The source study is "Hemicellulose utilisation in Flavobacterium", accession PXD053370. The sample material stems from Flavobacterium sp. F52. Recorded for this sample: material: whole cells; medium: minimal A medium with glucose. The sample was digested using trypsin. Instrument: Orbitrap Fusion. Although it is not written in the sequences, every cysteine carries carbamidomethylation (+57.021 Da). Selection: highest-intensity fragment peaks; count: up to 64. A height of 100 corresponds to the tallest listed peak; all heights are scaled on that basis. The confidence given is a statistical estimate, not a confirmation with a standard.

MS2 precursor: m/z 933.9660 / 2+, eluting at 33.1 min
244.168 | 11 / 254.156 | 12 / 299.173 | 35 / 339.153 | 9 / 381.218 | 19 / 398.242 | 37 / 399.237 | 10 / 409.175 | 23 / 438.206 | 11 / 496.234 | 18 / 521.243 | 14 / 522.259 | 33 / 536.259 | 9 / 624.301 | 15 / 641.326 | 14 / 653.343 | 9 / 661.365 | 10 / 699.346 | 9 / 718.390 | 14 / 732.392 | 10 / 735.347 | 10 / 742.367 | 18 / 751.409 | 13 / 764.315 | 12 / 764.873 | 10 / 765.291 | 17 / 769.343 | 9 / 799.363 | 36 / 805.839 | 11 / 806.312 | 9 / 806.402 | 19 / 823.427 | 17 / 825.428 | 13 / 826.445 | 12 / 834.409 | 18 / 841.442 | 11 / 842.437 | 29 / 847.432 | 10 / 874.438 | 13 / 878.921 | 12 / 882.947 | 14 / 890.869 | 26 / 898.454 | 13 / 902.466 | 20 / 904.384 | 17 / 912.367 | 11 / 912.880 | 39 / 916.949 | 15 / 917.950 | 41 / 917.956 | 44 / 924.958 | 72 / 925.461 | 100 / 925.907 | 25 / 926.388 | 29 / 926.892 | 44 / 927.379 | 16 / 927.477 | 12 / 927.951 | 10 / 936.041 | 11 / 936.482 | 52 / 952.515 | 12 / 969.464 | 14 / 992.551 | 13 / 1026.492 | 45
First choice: QAVVDQTVGGINYLM[+15.9949]DK
Estimated confidence: confident, 99%
Competing matches: none in contention
Formula: C80H131N21O28S
Theoretical neutral mass: 1865.9193 Da
Explained intensity: 43%
Bond coverage: 10 of 16
Observed mass: 1865.917 Da
Peaks accounted for:
299.17: b3
381.22: b4-NH3
398.24: b4
409.18: y3
496.23: b5-NH3
522.26: y4
624.30: b6-NH3
641.33: b6
735.35: y13^2
742.37: b7
799.36: y6
823.43: b8-H2O
825.43: y15-H2O^2
834.41: y15^2
841.44: b8
898.45: b9
924.96: p-H2O^2
925.46: p-NH3^2
969.46: y8
1026.49: y9